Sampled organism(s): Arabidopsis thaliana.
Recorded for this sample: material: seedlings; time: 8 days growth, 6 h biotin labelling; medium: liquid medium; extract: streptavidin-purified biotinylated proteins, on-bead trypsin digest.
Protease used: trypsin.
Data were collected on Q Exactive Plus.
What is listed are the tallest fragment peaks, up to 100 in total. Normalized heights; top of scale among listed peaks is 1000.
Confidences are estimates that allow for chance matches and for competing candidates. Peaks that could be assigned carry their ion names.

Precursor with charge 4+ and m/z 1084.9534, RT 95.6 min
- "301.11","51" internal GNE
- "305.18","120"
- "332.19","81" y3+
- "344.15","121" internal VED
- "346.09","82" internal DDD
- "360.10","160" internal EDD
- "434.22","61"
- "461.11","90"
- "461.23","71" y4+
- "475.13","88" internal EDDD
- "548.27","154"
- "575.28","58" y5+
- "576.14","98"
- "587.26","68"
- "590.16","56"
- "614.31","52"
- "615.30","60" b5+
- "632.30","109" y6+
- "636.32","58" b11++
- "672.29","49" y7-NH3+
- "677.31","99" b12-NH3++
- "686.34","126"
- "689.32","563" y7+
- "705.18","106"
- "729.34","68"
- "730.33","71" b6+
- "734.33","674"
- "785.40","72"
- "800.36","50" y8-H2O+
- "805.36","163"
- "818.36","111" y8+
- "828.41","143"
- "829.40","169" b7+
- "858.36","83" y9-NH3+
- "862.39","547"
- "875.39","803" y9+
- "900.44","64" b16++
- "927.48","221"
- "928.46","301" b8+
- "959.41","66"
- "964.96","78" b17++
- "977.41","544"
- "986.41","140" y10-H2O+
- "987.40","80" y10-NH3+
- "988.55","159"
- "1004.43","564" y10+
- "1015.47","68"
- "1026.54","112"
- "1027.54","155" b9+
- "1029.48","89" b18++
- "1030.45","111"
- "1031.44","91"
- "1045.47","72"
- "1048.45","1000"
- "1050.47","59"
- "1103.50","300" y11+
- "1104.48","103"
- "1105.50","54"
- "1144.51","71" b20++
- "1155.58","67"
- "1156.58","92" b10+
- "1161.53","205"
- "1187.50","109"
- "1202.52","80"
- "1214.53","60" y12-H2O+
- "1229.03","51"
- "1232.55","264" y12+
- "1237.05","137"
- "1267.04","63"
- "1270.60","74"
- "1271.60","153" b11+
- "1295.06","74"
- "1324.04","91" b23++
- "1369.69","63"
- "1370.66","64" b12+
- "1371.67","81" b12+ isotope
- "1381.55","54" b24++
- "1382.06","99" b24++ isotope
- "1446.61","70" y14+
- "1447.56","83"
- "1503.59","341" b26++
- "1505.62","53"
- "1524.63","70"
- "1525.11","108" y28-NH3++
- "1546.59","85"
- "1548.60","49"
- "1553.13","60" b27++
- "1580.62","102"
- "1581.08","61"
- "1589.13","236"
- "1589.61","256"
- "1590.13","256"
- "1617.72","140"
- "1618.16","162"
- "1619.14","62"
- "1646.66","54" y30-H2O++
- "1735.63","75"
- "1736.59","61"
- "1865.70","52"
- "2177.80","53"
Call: LEKEDDVVVEDVKDGEEEDDDEDDEDVEVEGEGGNENAK
Confidence in the match: confident
Runners-up: none found
Modifications: none; Molecular formula: C173H266N44O86; Calculated mass: 4335.7794 Da; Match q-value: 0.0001; Order taken from the database: L1-D5, K13-E16, D21-D23, N37-K39